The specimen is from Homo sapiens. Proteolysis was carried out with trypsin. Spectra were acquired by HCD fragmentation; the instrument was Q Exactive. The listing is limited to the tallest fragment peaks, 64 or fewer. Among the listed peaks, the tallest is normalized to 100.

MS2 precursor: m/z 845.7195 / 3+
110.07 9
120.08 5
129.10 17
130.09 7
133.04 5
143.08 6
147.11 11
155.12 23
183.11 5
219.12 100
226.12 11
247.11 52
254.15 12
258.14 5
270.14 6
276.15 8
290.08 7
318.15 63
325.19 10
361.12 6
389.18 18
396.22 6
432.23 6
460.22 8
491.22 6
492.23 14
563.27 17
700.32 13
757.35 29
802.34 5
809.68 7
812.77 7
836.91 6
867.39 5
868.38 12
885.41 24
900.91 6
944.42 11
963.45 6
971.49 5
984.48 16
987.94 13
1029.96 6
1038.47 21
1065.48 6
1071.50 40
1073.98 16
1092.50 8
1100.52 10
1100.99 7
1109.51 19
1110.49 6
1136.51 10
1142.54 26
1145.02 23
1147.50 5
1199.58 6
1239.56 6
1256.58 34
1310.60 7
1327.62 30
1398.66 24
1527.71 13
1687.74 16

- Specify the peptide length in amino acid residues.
  Residues: 25.

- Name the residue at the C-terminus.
  Lysine, i.e. K.

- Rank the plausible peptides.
  M(+15.99)VAAATSSLC(+57.02)EAANASVQGHASEEK
Certainty: almost certain

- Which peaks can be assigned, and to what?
  H immonium 110.07
y1-H2O 129.10
y1-NH3 130.09
C(cam) immonium 133.04
int. AA 143.08
y1 147.11
b2-CH4SO 183.11
a2 219.12
b2 247.11
b3-CH4SO 254.15
y2-H2O 258.14
y2 276.15
int. C(+57.02)E 290.08
b3 318.15
b4-CH4SO 325.19
int. C(+57.02)EA 361.12
b4 389.18
b5-CH4SO 396.22
a5 432.23
b5 460.22
y4 492.23
y5 563.27
y6 700.32
y7 757.35
y8-H2O 867.39
y8-NH3 868.38
y8 885.41
y17²⁺ 900.91
y18²⁺ 944.42
y9 984.48
y19²⁺ 987.94
y20-NH3²⁺ 1029.96
y20²⁺ 1038.47
y21-NH3²⁺ 1065.48
y10 1071.50
y21²⁺ 1073.98
y22-NH3²⁺ 1100.99
y22²⁺ 1109.51
y23-NH3²⁺ 1136.51
y11 1142.54
y23²⁺ 1145.02
y12-NH3 1239.56
y12 1256.58
y13-NH3 1310.60
y13 1327.62
y14 1398.66
y15 1527.71
y16 1687.74

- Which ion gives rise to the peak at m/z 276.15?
  Ion y2 is the peak at m/z 276.15: the last 2 residues (EK), charge 1+.